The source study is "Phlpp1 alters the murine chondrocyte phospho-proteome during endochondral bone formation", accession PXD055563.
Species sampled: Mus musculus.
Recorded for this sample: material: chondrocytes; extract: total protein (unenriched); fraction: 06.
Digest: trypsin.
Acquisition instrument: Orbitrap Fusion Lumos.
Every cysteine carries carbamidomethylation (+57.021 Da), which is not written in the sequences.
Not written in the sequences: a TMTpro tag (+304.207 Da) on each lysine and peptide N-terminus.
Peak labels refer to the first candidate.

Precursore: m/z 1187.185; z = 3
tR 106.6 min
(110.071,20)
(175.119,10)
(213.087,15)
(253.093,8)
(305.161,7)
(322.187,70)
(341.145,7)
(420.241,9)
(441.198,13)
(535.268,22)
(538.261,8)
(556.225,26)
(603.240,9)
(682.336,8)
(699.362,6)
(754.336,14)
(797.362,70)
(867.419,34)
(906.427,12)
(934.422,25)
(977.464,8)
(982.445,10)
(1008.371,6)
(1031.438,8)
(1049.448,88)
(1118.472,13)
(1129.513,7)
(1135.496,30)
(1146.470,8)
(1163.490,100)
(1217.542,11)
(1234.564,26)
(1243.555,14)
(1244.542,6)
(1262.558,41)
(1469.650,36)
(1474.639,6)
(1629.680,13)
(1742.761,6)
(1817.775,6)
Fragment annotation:
y1 +R	175.119
y2 +F	322.187
y4 +TD	538.261
y6 +SE	754.336
y7 +I	867.419
y8 +D	982.445
y9 +F	1129.513
y10 +N	1243.555
y12 +PE	1469.650
y13 +C	1629.680
y14 +I	1742.761
b1 +D	420.241
b2 +D	535.268
b3 +F	682.336
b4 +D	797.362
b5 +H	934.422
b6 +D	1049.448
b7 +N	1163.490
b8 +V	1262.558
b10 +PD	1474.639
b13 +IDD	1817.775
y2-17	305.161
b6-18	1031.438
b7-17	1146.470
b8-18	1244.542
a5	906.427
a7	1135.496
a8	1234.564
PD internal	213.087
DH internal	253.093
PEN internal	341.145
PDID internal	441.198
PDIDD internal	556.225
PENFD internal	603.240
imm. H	110.071
Suggested sequence: DDFDHDNVPDIDDICPENFDISETDFR
P(correct): 0.99
Chemical formula: C146[13C]7H220N36[15N]2O58S; Theoretical neutral mass: 3558.5330 Da; Share of listed intensity explained: 95%; Cleavages seen: 20 of 26; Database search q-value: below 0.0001; Taxon: Mus musculus; Measured neutral mass: 3558.533 Da; Order not fixed by the main ion series: P9-D10, I11-D13, P16-E17, S22-E23, T24-D25